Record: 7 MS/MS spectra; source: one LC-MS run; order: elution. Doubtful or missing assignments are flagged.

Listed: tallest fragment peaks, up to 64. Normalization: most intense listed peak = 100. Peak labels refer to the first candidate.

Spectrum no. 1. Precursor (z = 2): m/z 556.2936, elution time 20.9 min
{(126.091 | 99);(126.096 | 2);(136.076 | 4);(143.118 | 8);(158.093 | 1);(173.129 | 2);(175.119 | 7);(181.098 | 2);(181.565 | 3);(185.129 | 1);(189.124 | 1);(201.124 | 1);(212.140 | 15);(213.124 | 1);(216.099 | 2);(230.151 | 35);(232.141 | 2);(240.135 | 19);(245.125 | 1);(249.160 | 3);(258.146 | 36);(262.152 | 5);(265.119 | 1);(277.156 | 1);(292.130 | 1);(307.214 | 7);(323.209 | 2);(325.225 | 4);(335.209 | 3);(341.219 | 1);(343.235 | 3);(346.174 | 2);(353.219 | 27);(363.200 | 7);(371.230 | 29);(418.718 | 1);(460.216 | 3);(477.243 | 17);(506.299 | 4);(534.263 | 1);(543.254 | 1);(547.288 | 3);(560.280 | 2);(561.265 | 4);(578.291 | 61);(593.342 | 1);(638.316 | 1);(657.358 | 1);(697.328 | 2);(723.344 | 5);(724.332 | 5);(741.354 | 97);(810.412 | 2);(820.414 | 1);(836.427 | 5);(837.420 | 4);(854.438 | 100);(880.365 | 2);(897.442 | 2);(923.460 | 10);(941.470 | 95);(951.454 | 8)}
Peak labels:
- 175.119: y1 +R
- 262.152: y2 +S
- 363.200: y3 +T
- 477.243: y4 +N
- 578.291: y5 +T
- 741.354: y6 +Y
- 854.438: y7 +L
- 941.470: y8 +S
- 258.146: b2 +K(+42.01)S
- 371.230: b3 +L
- 158.093: y1-NH3
- 245.125: y2-NH3
- 346.174: y3-NH3
- 460.216: y4-NH3
- 560.280: y5-H2O
- 561.265: y5-NH3
- 723.344: y6-H2O
- 724.332: y6-NH3
- 836.427: y7-H2O
- 837.420: y7-NH3
- 418.718: y7-H2O(2+)
- 923.460: y8-H2O
- 240.135: b2-H2O
- 353.219: b3-H2O
- 143.118: a1
- 230.151: a2
- 343.235: a3
- 547.288: p-H2O(2+)
- 173.129: SL-CO internal
- 201.124: SL internal
- 216.099: TN internal
- 249.160: LY-CO internal
- 265.119: YT internal
- 277.156: LY internal
- 126.091: imm. K(ac)-NH3
- 136.076: imm. Y
Candidate: K(+42.01)SLYTNTSR
Chance of being right: 0.99

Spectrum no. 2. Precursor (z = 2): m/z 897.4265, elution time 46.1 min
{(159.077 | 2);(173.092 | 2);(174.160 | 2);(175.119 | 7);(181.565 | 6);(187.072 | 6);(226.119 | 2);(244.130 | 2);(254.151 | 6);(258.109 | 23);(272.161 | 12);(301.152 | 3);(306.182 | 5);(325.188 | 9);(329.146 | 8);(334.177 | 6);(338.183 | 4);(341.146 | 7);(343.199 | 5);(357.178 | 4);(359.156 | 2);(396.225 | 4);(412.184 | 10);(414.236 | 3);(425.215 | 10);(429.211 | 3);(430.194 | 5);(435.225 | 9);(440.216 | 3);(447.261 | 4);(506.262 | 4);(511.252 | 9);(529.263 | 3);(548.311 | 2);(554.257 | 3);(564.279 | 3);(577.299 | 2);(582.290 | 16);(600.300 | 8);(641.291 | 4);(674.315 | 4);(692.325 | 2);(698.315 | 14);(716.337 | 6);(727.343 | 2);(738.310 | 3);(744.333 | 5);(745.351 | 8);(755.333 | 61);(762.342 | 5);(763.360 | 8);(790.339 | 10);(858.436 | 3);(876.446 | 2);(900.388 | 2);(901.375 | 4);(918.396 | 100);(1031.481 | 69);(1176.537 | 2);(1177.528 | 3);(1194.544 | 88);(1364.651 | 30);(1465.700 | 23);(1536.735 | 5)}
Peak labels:
- 175.119: y1 +R
- 338.183: y2 +Y
- 425.215: y3 +S
- 554.257: y4 +E
- 641.291: y5 +S
- 698.315: y6 +G
- 755.333: y7 +G
- 918.396: y8 +Y
- 1031.481: y9 +I
- 1194.544: y10 +Y
- 1364.651: y11 +K(+42.01)
- 1465.700: y12 +T
- 1536.735: y13 +A
- 187.072: b2 +AD
- 258.109: b3 +A
- 329.146: b4 +A
- 430.194: b5 +T
- 600.300: b6 +K(+42.01)
- 763.360: b7 +Y
- 876.446: b8 +I
- 738.310: y7-NH3
- 900.388: y8-H2O
- 901.375: y8-NH3
- 1176.537: y10-H2O
- 1177.528: y10-NH3
- 674.315: y11-NH3(2+)
- 412.184: b5-H2O
- 582.290: b6-H2O
- 745.351: b7-H2O
- 858.436: b8-H2O
- 511.252: b9-H2O(2+)
- 159.077: a2
- 301.152: a4
- 173.092: AT internal
- 226.119: AAT-H2O internal
- 244.130: AAT internal
- 254.151: TK(+42.01)-H2O internal
- 272.161: TK(+42.01) internal
- 306.182: K(+42.01)Y-CO internal
- 325.188: ATK(+42.01)-H2O internal
- 334.177: K(+42.01)Y internal
- 343.199: ATK(+42.01) internal
- 359.156: DAAT internal
- 414.236: AATK(+42.01) internal
- 435.225: TK(+42.01)Y internal
- 440.216: YIY internal
- 447.261: K(+42.01)YI internal
- 506.262: ATK(+42.01)Y internal
- 548.311: TK(+42.01)YI internal
Candidate: ADAATK(+42.01)YIYGGSESYR
Chance of being right: 0.99

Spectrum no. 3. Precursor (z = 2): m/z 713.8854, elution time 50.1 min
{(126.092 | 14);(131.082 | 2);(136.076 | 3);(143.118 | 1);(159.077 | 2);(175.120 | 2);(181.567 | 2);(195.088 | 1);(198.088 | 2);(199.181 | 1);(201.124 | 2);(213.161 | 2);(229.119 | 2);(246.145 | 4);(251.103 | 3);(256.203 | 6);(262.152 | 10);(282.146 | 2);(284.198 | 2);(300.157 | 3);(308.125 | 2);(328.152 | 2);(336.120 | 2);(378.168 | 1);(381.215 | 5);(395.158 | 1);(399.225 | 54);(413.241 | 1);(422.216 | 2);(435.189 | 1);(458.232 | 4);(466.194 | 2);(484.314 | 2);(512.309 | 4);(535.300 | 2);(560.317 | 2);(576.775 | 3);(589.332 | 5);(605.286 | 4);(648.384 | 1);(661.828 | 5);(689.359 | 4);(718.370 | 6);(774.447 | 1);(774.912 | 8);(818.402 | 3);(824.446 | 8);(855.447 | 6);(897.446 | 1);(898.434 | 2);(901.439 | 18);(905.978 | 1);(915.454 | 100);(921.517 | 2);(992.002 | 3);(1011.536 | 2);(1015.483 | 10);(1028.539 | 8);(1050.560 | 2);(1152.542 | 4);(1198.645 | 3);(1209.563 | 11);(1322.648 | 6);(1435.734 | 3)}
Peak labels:
- 175.120: y1 +R
- 262.152: y2 +S
- 589.332: y5 +VLD
- 818.402: y8 +GGD
- 915.454: y9 +P
- 458.232: y9(2+)
- 1028.539: y10 +I
- 1198.645: y11 +K(+42.01)
- 229.119: b2 +VE
- 399.225: b3 +K(+42.01)
- 512.309: b4 +I
- 897.446: y9-H2O
- 898.434: y9-NH3
- 381.215: b3-H2O
- 201.124: a2
- 484.314: a4
- 213.161: VL internal
- 256.203: K(+42.01)I-CO internal
- 282.146: EK(+42.01)-H2O internal
- 284.198: K(+42.01)I internal
- 300.157: EK(+42.01) internal
- 413.241: EK(+42.01)I internal
- 126.092: imm. K(ac)-NH3
- 143.118: imm. K(ac)
Candidate: VEK(+42.01)IPGGDVLDSR
Chance of being right: 0.99

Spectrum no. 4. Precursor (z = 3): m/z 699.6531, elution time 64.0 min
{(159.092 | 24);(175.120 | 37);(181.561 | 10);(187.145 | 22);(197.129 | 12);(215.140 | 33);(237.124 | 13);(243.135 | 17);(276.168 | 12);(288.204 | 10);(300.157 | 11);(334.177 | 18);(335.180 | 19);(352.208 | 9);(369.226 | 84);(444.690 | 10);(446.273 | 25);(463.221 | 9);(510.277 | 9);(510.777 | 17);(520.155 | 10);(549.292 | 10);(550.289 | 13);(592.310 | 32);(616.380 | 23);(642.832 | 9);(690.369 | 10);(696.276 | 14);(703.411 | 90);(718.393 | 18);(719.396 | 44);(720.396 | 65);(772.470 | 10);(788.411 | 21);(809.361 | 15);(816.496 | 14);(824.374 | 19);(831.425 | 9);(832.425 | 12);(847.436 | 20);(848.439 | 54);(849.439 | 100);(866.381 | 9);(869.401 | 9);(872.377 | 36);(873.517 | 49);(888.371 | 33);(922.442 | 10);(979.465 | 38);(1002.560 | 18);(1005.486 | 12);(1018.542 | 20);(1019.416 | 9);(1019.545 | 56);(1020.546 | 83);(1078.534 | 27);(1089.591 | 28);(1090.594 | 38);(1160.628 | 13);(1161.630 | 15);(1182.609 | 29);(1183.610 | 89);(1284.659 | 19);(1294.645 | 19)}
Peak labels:
- 175.120: y1 +R
- 369.226: y3 +PP
- 888.371: y7
- 444.690: y7(2+)
- 1019.416: y8 +M
- 696.276: b6
- 809.361: b7 +I
- 922.442: b8 +L
- 979.465: b9 +G
- 1078.534: b10 +V
- 824.374: y7-CH4SO
- 159.092: imm. W
Candidate: GEGHWEILGVMPC(+57.02)M(+15.99)DPPR
Chance of being right: 0.65
Runners-up: GEGHWEILGVM(+15.99)PC(+57.02)MDPPR [0.25]
The site of the modification is ambiguous.

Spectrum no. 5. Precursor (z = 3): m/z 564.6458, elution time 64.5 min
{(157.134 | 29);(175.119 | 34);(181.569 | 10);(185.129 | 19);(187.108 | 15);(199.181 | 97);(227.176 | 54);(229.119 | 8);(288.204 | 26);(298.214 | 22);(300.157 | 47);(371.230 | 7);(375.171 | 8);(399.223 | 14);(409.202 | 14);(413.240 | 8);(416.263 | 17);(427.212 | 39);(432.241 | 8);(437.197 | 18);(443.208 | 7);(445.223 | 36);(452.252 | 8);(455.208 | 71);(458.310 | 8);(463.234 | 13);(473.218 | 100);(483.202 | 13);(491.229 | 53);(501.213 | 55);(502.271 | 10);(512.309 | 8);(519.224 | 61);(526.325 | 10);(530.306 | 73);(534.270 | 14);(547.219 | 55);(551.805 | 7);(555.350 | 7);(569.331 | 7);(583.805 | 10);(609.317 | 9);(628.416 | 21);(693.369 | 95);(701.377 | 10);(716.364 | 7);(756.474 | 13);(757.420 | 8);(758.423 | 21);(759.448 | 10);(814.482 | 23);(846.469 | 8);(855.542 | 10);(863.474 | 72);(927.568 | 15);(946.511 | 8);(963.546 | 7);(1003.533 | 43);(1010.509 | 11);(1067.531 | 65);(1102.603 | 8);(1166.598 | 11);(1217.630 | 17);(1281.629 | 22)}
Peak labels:
- 175.119: y1 +R
- 288.204: y2 +I
- 416.263: y3 +Q
- 530.306: y4 +N
- 693.369: y5 +Y
- 863.474: y6 +K(+42.01)
- 432.241: y6(2+)
- 1010.509: y7 +M(+15.99)
- 1067.531: y8 +G
- 534.270: y8(2+)
- 1166.598: y9 +V
- 583.805: y9(2+)
- 1281.629: y10 +D
- 227.176: b2 +IL
- 298.214: b3 +A
- 526.325: b5 +ID
- 946.511: y7-CH4SO
- 1003.533: y8-CH4SO
- 502.271: y8-CH4SO(2+)
- 1102.603: y9-CH4SO
- 551.805: y9-CH4SO(2+)
- 1217.630: y10-CH4SO
- 199.181: a2
- 846.469: p(2+)
- 300.157: AID internal
- 375.171: GM(+15.99)K(+42.01) internal
- 399.223: AIDV internal
- 413.240: LAID internal
Candidate: ILAIDVGM(+15.99)K(+42.01)YNQIR
Chance of being right: 0.99

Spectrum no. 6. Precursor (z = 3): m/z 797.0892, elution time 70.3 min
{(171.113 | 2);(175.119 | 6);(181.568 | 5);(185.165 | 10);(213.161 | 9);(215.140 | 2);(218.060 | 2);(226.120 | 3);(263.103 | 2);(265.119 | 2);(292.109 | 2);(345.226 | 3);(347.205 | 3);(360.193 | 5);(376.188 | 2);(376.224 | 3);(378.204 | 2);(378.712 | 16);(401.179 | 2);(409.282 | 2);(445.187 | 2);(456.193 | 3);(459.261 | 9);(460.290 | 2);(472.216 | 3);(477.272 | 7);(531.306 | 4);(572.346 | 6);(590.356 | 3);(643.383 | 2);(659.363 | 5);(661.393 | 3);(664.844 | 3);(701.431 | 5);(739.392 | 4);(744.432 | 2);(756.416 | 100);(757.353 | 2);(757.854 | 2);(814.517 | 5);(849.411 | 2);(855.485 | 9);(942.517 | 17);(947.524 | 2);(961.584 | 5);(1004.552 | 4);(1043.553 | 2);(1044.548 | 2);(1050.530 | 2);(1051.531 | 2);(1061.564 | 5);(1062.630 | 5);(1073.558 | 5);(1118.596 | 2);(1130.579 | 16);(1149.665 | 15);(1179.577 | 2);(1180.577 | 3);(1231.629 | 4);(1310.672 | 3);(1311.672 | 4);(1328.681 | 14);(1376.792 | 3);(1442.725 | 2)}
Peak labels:
- 175.119: y1 +R
- 345.226: y2 +K(+42.01)
- 531.306: y3 +W
- 659.363: y4 +Q
- 756.416: y5 +P
- 378.712: y5(2+)
- 855.485: y6 +V
- 942.517: y7 +S
- 1073.558: y8 +M
- 1130.579: y9 +G
- 1231.629: y10 +T
- 1328.681: y11 +P
- 664.844: y11(2+)
- 1442.725: y12 +N
- 213.161: b2 +VL
- 376.224: b3 +Y
- 477.272: b4 +T
- 590.356: b5 +I
- 661.393: b6 +A
- 947.524: b9 +TGQ
- 1061.564: b10 +N
- 739.392: y5-NH3
- 1310.672: y11-H2O
- 459.261: b4-H2O
- 572.346: b5-H2O
- 643.383: b6-H2O
- 744.432: b7-H2O
- 1043.553: b10-H2O
- 1044.548: b10-NH3
- 185.165: a2
- 215.140: TI internal
- 226.120: PQ internal
- 265.119: YT internal
- 360.193: LYT-H2O internal
- 378.204: LYT internal
- 401.179: TGQN internal
- 1311.672: y11-H2O 13C
Candidate: VLYTIATGQNPTGMSVPQWK(+42.01)R
Chance of being right: 0.99

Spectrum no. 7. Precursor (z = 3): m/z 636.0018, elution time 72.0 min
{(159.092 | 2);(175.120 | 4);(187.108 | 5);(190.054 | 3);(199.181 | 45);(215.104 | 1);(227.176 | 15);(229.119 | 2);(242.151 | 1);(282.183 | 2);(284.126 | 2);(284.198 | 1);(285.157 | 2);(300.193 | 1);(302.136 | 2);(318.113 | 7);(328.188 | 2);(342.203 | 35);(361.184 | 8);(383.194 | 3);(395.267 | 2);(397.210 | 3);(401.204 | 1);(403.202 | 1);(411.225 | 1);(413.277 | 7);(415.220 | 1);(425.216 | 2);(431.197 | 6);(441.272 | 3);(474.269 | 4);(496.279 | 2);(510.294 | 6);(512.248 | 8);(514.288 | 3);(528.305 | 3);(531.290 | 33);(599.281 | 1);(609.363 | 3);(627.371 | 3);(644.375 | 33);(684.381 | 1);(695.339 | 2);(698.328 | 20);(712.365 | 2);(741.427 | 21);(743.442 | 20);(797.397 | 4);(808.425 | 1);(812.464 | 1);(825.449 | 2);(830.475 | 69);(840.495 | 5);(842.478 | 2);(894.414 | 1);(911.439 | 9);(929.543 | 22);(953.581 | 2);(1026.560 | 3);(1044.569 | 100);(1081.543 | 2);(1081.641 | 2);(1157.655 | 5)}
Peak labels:
- 175.120: y1 +R
- 425.216: y3 +YS
- 512.248: y4 +S
- 698.328: y5 +W
- 797.397: y6 +V
- 911.439: y7 +N
- 1081.543: y8 +K(+42.01)
- 599.281: b6
- 712.365: b7 +L
- 825.449: b8 +L
- 894.414: y7-NH3
- 695.339: b7-NH3
- 808.425: b8-NH3
- 159.092: imm. W
Candidate: LAQNDGLLK(+42.01)NVWSYSR
Chance of being right: 0.90

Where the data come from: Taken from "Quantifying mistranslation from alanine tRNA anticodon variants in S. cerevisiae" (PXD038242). Species of origin: Saccharomyces cerevisiae. Recorded for this sample: material: cells; medium: medium lacking leucine and uracil. The peptides come from proteins digested with trypsin. The measurements used Orbitrap Eclipse as the mass spectrometer and HCD for fragmentation.